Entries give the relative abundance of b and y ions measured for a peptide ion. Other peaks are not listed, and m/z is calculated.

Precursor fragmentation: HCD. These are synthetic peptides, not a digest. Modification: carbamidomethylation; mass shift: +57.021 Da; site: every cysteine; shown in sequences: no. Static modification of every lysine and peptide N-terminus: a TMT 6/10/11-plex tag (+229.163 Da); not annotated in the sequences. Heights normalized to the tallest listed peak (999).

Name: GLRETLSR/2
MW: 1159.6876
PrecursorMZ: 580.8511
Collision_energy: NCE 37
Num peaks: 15
175.119 999 y1
262.151 80 y2
287.192 60 b1
343.213 20 b4^2
375.235 70 y3
393.737 50 b5^2
400.276 70 b2
450.279 80 b6^2
476.283 330 y4
493.795 310 b7^2
556.377 120 b3
605.325 150 y5
685.419 110 b4
786.467 40 b5
899.551 60 b6

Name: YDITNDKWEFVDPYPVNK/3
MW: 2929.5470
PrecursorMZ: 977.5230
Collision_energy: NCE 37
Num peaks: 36
343.724 70 y4^2
376.276 340 y1
393.234 100 b1
490.319 350 y2
508.260 430 b2
589.387 60 y3
621.345 110 b3
654.363 20 y9^2
654.864 160 b7^2
686.440 999 y4
722.392 60 b4
747.903 140 b8^2
811.924 50 y11^2
812.425 490 b9^2
836.435 40 b5
849.503 110 y5
885.959 350 b10^2
935.493 170 b11^2
946.556 839 y6
951.462 360 b6
990.553 90 y12^2
993.006 949 b12^2
1041.533 30 b13^2
1061.583 140 y7
1123.065 50 b14^2
1155.612 20 y15^2
1160.651 40 y8
1212.154 30 y16^2
1269.668 20 y17^2
1307.720 50 y9
1308.720 60 b7
1436.762 20 y10
1494.799 20 b8
1623.842 30 b9
1770.910 20 b10
1985.006 20 b12

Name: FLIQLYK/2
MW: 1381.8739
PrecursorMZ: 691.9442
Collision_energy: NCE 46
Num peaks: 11
376.276 270 y1
377.239 999 b1
490.323 699 b2
539.339 240 y2
603.407 300 b3
652.423 120 y3
731.465 230 b4
780.482 70 y4
844.549 30 b5
893.566 30 y5
1006.650 20 y6

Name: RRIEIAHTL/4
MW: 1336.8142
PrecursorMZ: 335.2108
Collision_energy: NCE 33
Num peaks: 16
132.102 160 y1
181.462 50 b2^3
193.639 10 b1^2
233.150 110 y2
262.171 390 b4^3
271.690 80 b2^2
299.866 100 b5^3
323.545 130 b6^3
328.232 40 b3^2
369.231 40 b7^3
386.271 20 b1
392.753 999 b4^2
402.914 40 b8^3
449.295 440 b5^2
484.814 529 b6^2
553.343 20 b7^2

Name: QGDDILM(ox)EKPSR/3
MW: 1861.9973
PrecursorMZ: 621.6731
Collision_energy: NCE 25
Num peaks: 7
358.734 375 y4^2
530.277 250 b3
609.858 999 y8^2
645.304 749 b4
667.371 500 y9^2
752.908 375 b9^2
753.395 375 y11^2